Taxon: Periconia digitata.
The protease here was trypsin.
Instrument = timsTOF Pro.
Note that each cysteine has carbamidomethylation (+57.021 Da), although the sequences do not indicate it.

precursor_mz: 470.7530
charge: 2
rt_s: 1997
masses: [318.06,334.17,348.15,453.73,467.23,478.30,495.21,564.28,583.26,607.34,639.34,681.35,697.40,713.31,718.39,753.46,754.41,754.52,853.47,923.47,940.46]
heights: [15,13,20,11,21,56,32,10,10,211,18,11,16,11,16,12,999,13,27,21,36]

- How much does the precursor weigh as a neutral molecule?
  Mass (neutral) 939.491 Da, computed as (m/z − 1.00728) × 2.

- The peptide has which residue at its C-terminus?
  K = lysine.

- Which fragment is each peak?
  y4: 478.30
y5: 607.34
y6: 754.41
y7: 853.47
int(FEA): 348.15

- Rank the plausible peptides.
  SVFEAFLK
Chance of being right: 99%